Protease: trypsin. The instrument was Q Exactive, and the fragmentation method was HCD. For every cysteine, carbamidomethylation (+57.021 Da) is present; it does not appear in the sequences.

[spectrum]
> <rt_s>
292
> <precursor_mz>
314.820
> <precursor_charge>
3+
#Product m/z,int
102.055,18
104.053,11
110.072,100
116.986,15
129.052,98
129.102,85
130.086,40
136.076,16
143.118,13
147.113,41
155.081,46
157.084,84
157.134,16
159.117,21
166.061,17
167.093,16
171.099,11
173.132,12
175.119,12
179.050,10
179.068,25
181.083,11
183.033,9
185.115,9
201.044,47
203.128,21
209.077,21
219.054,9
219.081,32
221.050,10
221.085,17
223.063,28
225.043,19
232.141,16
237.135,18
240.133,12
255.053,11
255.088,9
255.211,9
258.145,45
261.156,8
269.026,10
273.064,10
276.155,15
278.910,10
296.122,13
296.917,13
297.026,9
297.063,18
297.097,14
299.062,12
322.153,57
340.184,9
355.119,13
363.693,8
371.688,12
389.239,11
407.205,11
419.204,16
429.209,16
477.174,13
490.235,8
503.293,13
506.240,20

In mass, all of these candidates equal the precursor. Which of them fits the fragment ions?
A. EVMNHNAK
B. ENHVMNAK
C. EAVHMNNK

Which one? C, EAVHMNNK. How many b and y ions does each candidate match? 2 for A, 2 for B and 6 for C.

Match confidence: 0.99
Peaks accounted for: 102.055 is a1, 104.053 is imm M, 110.072 is imm H, 129.102 is y1-H2O, 130.086 is y1-NH3, 147.113 is y1, 261.156 is y2, 322.153 is y5^2+, 371.688 is y6^2+, 407.205 is y7^2+, 419.204 is b4-H2O, 506.240 is y4